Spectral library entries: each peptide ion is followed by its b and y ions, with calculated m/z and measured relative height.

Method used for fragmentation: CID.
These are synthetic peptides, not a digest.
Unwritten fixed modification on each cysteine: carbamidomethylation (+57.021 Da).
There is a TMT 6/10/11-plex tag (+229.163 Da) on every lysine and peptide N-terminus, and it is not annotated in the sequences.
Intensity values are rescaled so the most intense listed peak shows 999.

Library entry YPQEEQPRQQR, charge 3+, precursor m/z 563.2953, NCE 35
BEGIN PEAKS
* 175.119 -> 60 = y1
* 294.172 -> 10 = y4²⁺
* 303.178 -> 30 = y2
* 342.699 -> 100 = y5²⁺
* 393.234 -> 430 = b1
* 406.728 -> 549 = y6²⁺
* 431.236 -> 70 = y3
* 471.249 -> 999 = y7²⁺
* 490.286 -> 30 = b2
* 535.771 -> 30 = y8²⁺
* 599.800 -> 20 = y9²⁺
* 618.345 -> 230 = b3
* 629.325 -> 80 = b8²⁺
* 648.326 -> 879 = y10²⁺
* 684.390 -> 30 = y5
* 693.354 -> 80 = b9²⁺
* 747.387 -> 460 = b4
* 757.383 -> 420 = b10²⁺
* 812.449 -> 10 = y6
* 876.430 -> 290 = b5
* 1004.489 -> 50 = b6
END PEAKS

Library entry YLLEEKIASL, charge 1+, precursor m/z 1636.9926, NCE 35
BEGIN PEAKS
* 506.318 -> 30 = b2
* 619.402 -> 50 = b3
* 748.444 -> 100 = b4
* 760.513 -> 110 = y5
* 877.487 -> 120 = b5
* 889.556 -> 120 = y6
* 1018.598 -> 60 = y7
* 1131.682 -> 80 = y8
* 1234.745 -> 979 = b6
* 1244.766 -> 120 = y9
* 1347.829 -> 999 = b7
* 1418.866 -> 879 = b8
* 1505.898 -> 440 = b9
END PEAKS

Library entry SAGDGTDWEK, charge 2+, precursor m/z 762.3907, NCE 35
BEGIN PEAKS
* 317.202 -> 80 = b1
* 376.276 -> 210 = y1
* 388.239 -> 50 = b2
* 445.261 -> 40 = b3
* 505.318 -> 70 = y2
* 560.288 -> 999 = b4
* 617.309 -> 30 = b5
* 691.398 -> 939 = y3
* 718.357 -> 50 = b6
* 806.425 -> 50 = y4
* 833.384 -> 849 = b7
* 907.472 -> 20 = y5
* 964.494 -> 749 = y6
* 1019.463 -> 40 = b8
* 1079.521 -> 30 = y7
* 1136.542 -> 70 = y8
* 1148.506 -> 120 = b9
* 1207.579 -> 70 = y9
END PEAKS

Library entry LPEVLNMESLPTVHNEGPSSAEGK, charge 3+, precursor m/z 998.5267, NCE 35
BEGIN PEAKS
* 343.254 -> 280 = b1
* 376.276 -> 719 = y1
* 433.297 -> 240 = y2
* 440.307 -> 80 = b2
* 452.750 -> 40 = y7²⁺
* 562.340 -> 200 = y3
* 569.350 -> 160 = b3
* 633.377 -> 160 = y4
* 668.418 -> 280 = b4
* 671.333 -> 480 = y11²⁺
* 720.409 -> 320 = y5
* 771.391 -> 160 = y13²⁺
* 781.502 -> 360 = b5
* 807.441 -> 160 = y6
* 819.918 -> 639 = y14²⁺
* 876.460 -> 200 = y15²⁺
* 895.545 -> 719 = b6
* 904.494 -> 599 = y7
* 919.976 -> 240 = y16²⁺
* 952.511 -> 519 = b15²⁺
* 961.515 -> 999 = y8
* 984.497 -> 80 = y17²⁺
* 1017.032 -> 240 = b16²⁺
* 1026.586 -> 240 = b7
* 1045.543 -> 360 = b17²⁺
* 1050.017 -> 200 = y18²⁺
* 1090.558 -> 400 = y9
* 1094.069 -> 40 = b18²⁺
* 1107.039 -> 120 = y19²⁺
* 1137.586 -> 240 = b19²⁺
* 1155.628 -> 360 = b8
* 1163.581 -> 240 = y20²⁺
* 1181.102 -> 160 = b20²⁺
* 1204.601 -> 599 = y10
* 1213.115 -> 200 = y21²⁺
* 1216.620 -> 80 = b21²⁺
* 1242.660 -> 240 = b9
* 1277.636 -> 80 = y22²⁺
* 1281.141 -> 240 = b22²⁺
* 1309.652 -> 320 = b23²⁺
* 1326.163 -> 679 = y23²⁺
* 1341.660 -> 599 = y11
* 1355.744 -> 519 = b10
* 1440.728 -> 120 = y12
* 1541.776 -> 80 = y13
* 1553.845 -> 80 = b12
* 1638.828 -> 320 = y14
* 1652.913 -> 160 = b13
* 1838.945 -> 320 = y16
END PEAKS

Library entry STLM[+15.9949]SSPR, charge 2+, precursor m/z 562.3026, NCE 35
BEGIN PEAKS
* 446.236 -> 15 = y4
* 531.334 -> 999 = b3
* 678.369 -> 30 = b4
* 852.433 -> 15 = b6
END PEAKS

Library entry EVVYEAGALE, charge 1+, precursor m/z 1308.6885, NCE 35
BEGIN PEAKS
* 458.281 -> 90 = b2
* 557.350 -> 190 = b3
* 720.413 -> 190 = b4
* 849.456 -> 490 = b5
* 920.493 -> 400 = b6
* 977.514 -> 370 = b7
* 1048.551 -> 999 = b8
* 1161.635 -> 809 = b9
END PEAKS

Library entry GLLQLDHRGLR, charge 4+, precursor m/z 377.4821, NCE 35
BEGIN PEAKS
* 175.119 -> 10 = y1
* 213.466 -> 200 = y5³⁺
* 251.166 -> 20 = y4²⁺
* 287.192 -> 20 = b1
* 289.503 -> 90 = y7³⁺
* 319.696 -> 999 = y5²⁺
* 332.190 -> 90 = y8³⁺
* 345.224 -> 10 = y3
* 369.884 -> 60 = y9³⁺
* 400.276 -> 799 = b2
* 433.751 -> 749 = y7²⁺
* 497.781 -> 559 = y8²⁺
* 513.360 -> 400 = b3
* 554.323 -> 10 = y9²⁺
* 641.418 -> 110 = b4
* 869.529 -> 20 = b6
END PEAKS

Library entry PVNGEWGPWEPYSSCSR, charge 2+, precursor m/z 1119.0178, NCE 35
BEGIN PEAKS
* 422.182 -> 20 = y3
* 426.291 -> 70 = b2
* 509.214 -> 30 = y4
* 540.334 -> 120 = b3
* 596.246 -> 70 = y5
* 597.356 -> 80 = b4
* 726.398 -> 390 = b5
* 756.322 -> 80 = y12²⁺
* 759.309 -> 30 = y6
* 820.844 -> 20 = y13²⁺
* 856.362 -> 999 = y7
* 912.478 -> 290 = b6
* 969.499 -> 310 = b7
* 985.404 -> 130 = y8
* 1066.552 -> 40 = b8
* 1171.484 -> 30 = y9
* 1252.631 -> 160 = b9
* 1268.536 -> 290 = y10
* 1325.558 -> 400 = y11
* 1381.674 -> 659 = b10
* 1478.727 -> 20 = b11
* 1511.637 -> 320 = y12
* 1640.680 -> 40 = y13
* 1641.790 -> 60 = b12
* 1697.701 -> 110 = y14
* 1728.822 -> 20 = b13
* 1811.744 -> 100 = y15
* 1910.813 -> 20 = y16
END PEAKS

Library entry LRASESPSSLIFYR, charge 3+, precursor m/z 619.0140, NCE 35
BEGIN PEAKS
* 175.119 -> 20 = y1
* 250.181 -> 80 = b2²⁺
* 285.700 -> 30 = b3²⁺
* 299.671 -> 10 = y4²⁺
* 329.216 -> 80 = b4²⁺
* 338.182 -> 100 = y2
* 343.254 -> 50 = b1
* 393.737 -> 470 = b5²⁺
* 399.729 -> 20 = y6²⁺
* 437.253 -> 210 = b6²⁺
* 443.245 -> 10 = y7²⁺
* 485.251 -> 460 = y3
* 485.780 -> 120 = b7²⁺
* 491.771 -> 100 = y8²⁺
* 499.355 -> 30 = b2
* 529.296 -> 180 = b8²⁺
* 535.287 -> 20 = y9²⁺
* 570.393 -> 30 = b3
* 572.812 -> 589 = b9²⁺
* 598.335 -> 579 = y4
* 599.809 -> 210 = y10²⁺
* 629.354 -> 949 = b10²⁺
* 657.424 -> 30 = b4
* 685.896 -> 999 = b11²⁺
* 711.419 -> 240 = y5
* 756.894 -> 30 = y13²⁺
* 759.430 -> 529 = b12²⁺
* 786.467 -> 100 = b5
* 798.451 -> 320 = y6
* 840.962 -> 180 = b13²⁺
* 873.499 -> 120 = b6
* 885.483 -> 340 = y7
* 982.536 -> 460 = y8
* 1057.584 -> 20 = b8
* 1069.568 -> 260 = y9
* 1144.616 -> 50 = b9
* 1198.610 -> 20 = y10
* 1257.700 -> 70 = b10
* 1285.642 -> 20 = y11
* 1356.679 -> 20 = y12
* 1370.784 -> 10 = b11
* 1517.853 -> 10 = b12
END PEAKS

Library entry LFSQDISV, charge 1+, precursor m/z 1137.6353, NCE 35
BEGIN PEAKS
* 343.254 -> 20 = b1
* 490.323 -> 100 = b2
* 577.355 -> 40 = b3
* 705.413 -> 80 = b4
* 820.440 -> 999 = b5
* 933.524 -> 579 = b6
* 1020.556 -> 450 = b7
END PEAKS

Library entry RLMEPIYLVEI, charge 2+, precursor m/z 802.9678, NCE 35
BEGIN PEAKS
* 428.749 -> 20 = b5²⁺
* 485.291 -> 60 = b6²⁺
* 566.823 -> 390 = b7²⁺
* 623.365 -> 999 = b8²⁺
* 630.396 -> 30 = b3
* 636.360 -> 10 = y5
* 672.899 -> 879 = b9²⁺
* 737.420 -> 839 = b10²⁺
* 759.438 -> 140 = b4
* 846.497 -> 30 = y7
* 969.575 -> 100 = b6
* 1132.639 -> 100 = b7
* 1245.723 -> 120 = b8
* 1344.791 -> 90 = b9
* 1473.834 -> 10 = b10
END PEAKS